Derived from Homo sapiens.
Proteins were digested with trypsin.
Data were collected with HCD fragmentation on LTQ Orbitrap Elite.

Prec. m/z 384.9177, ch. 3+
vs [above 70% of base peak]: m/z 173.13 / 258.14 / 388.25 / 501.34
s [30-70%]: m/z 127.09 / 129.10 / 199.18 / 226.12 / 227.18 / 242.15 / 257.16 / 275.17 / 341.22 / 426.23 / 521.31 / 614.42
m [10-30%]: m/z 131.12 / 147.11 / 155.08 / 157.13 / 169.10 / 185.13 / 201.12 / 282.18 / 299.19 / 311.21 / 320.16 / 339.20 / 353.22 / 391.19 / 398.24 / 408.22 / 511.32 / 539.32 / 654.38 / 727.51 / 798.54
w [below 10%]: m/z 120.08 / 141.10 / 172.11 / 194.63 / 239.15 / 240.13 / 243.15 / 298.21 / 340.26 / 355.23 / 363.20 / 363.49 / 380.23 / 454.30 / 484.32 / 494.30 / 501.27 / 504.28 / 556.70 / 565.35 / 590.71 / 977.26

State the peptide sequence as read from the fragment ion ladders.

The precursor appears at m/z 384.9177 with charge 3+; its neutral mass is 1151.731 Da.

With water plus a proton (19.018) as the starting point, the y ladder from the C-terminus reads:
y1 147.11: +128.09 = K
y2 275.17: +128.06 = Q
y3 388.25: +113.08 = L/I
y4 501.34: +113.09 = L/I
y5 614.42: +113.08 = L/I
y6 727.51: +113.09 = L/I
y7 798.54: +71.03 = A
Step from the final y ion to the whole peptide (MH+): 354.20 = a stretch that the mass alone does not identify

For the b series, read from the N-terminus and start from a proton (1.007):
b2 201.12: +200.11 = a gap consistent with L/I + S, or T + V
b3 258.14: +57.02 = G
b5 426.23: +168.09 = a gap consistent with A + P
b6 539.32: +113.09 = L/I

Joining the ladders at b 258.14 and y 798.54: 97.07 = P

From these steps alone: (200.11 Da)GPALLLLQK. L = Leu or Ile.

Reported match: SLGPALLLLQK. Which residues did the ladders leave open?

- SL: calculated 200.116, observed 200.11
Calculated mass 1151.728 Da; observed 1151.731 Da.

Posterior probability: 0.99
Marked peaks: 147.11: y1; 275.17: y2; 388.25: y3; 194.63: y3++; 501.34: y4; 614.42: y5; 727.51: y6; 798.54: y7; 201.12: b2; 258.14: b3; 426.23: b5; 539.32: b6; 129.10: y1-H2O; 257.16: y2-H2O; 484.32: y4-NH3; 240.13: b3-H2O; 408.22: b5-H2O; 521.31: b6-H2O; 173.13: a2; 398.24: a5; 127.09: int. GP-CO; 141.10: int. PA-CO; 155.08: int. GP; 157.13: int. AL-CO; 169.10: int. PA; 185.13: int. AL; 199.18: int. LL-CO; 226.12: int. GPA; 227.18: int. LL; 242.15: int. LQ; 282.18: int. PAL; 298.21: int. ALL; 339.20: int. LGPA; 340.26: int. LLL; 355.23: int. LLQ